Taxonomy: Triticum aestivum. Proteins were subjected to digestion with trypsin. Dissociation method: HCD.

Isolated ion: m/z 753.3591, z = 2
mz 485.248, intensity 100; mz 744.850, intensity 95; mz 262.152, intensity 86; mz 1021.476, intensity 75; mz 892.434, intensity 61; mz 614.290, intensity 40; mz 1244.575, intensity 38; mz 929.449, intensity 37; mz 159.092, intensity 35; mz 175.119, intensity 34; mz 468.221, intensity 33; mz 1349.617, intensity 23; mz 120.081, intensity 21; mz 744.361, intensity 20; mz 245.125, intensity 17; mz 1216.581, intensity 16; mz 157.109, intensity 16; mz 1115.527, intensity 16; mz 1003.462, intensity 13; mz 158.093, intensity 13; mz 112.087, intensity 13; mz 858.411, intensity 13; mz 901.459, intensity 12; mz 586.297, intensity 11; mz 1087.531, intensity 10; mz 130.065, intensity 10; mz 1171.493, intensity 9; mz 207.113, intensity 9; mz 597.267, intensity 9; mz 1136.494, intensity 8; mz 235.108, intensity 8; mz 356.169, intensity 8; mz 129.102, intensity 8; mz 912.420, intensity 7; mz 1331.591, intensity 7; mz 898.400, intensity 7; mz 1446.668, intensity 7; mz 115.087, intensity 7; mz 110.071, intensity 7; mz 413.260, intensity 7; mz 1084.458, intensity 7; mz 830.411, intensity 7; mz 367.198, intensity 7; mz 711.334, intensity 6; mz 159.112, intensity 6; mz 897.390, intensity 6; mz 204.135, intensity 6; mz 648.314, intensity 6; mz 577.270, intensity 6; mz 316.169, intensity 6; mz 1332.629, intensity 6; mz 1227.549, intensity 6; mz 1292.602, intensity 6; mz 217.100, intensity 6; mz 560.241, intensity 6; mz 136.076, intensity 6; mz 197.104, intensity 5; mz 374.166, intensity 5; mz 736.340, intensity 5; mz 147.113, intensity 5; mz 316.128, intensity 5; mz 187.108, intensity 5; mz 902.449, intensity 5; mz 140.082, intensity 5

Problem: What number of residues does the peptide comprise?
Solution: The peptide has 13 residues.

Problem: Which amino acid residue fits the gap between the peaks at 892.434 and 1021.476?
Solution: It works out to 129.042, which fits glutamate (E) (residue mass 129.043).

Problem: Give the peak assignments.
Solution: 175.119 y1 +R, 262.152 y2 +S, 577.270 y4 +WE, 648.314 y5 +A, 892.434 y7 +PF, 1021.476 y8 +E, 1136.494 y9 +D, 1292.602 y11 +GV, 1349.617 y12 +G, 485.248 b5, 614.290 b6 +E, 711.334 b7 +P, 858.411 b8 +F, 929.449 b9 +A, 1115.527 b10 +W, 1244.575 b11 +E, 1331.591 b12 +S, 157.109 y1-H2O, 158.093 y1-NH3, 245.125 y2-NH3, 374.166 y3-NH3, 560.241 y4-NH3, 1003.462 y8-H2O, 197.104 b2-NH3, 468.221 b5-NH3, 597.267 b6-NH3, 912.420 b9-NH3, 1227.549 b11-NH3, 586.297 a6, 830.411 a8, 901.459 a9, 1087.531 a10, 1216.581 a11, 744.361 precursor-H2O²⁺, 744.850 precursor-NH3²⁺, 316.128 int(WE), 112.087 Imm-R-NH3, 120.081 Imm-F, 159.092 Imm-W

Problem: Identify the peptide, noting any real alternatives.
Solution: RGGVDEPFAWESR (99%)

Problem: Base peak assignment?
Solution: m/z 485.248 = b5; the first 5 residues (RGGVD), charge 1+.

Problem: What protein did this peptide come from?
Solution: Ribonuclease (A0A3B6JCE1), residues 59 to 71 (shared; other genes: 2).